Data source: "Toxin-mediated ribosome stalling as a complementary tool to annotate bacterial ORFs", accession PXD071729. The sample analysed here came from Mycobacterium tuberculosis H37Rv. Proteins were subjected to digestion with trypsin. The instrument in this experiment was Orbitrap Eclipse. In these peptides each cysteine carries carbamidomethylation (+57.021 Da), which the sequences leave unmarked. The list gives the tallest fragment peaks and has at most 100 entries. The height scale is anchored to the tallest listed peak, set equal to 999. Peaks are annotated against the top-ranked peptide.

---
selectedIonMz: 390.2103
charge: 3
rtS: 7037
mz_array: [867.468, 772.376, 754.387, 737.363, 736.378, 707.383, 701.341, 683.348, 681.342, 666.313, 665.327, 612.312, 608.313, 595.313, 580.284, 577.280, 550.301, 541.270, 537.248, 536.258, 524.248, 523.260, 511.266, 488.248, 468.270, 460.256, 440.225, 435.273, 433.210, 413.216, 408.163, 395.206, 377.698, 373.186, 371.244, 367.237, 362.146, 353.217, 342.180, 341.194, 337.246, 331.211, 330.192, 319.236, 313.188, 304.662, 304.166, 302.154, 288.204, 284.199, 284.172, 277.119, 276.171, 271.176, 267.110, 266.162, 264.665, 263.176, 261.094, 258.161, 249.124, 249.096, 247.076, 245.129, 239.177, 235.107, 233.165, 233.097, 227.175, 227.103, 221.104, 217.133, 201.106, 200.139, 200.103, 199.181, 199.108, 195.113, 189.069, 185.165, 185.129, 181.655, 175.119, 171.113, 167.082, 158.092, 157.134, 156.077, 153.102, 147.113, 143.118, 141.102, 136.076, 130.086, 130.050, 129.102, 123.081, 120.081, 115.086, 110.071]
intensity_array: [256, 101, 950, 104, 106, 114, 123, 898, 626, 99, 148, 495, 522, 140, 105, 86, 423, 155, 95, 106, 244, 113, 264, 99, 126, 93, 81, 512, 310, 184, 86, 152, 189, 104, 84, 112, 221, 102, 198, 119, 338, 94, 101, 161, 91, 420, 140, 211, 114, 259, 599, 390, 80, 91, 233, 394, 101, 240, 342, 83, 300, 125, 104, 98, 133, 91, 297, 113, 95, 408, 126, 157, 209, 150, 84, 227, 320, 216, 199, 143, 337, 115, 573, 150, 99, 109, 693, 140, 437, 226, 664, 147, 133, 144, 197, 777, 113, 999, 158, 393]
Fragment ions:
* 754.387 = y(7)
* 683.348 = y(6)
* 129.102 = y(1)-H2O
* 284.172 = y(2)
* 612.312 = y(5)
* 266.162 = y(2)-H2O
* 110.071 = imm H
* 284.199 = internal GLL
* 867.468 = y(8)
* 524.248 = y(4)-NH3
* 147.113 = y(1)
* 302.154 = b(3)
* 189.069 = b(2)
* 342.180 = y(6)^2
* 377.698 = y(7)^2
* 413.216 = y(3)
* 541.270 = y(4)
* 395.206 = y(3)-H2O
* 130.086 = y(1)-NH3
* 468.270 = b(5)-H2O
* 523.260 = y(4)-H2O
* 736.378 = y(7)-H2O
* 737.363 = y(7)-NH3
Best candidate: MGLLAAAQEHK [99%]
PTMs: none
Precursor error: +1.7 ppm
Bonds covered: 9 of 10
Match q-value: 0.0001
Measured neutral mass: 1167.609 Da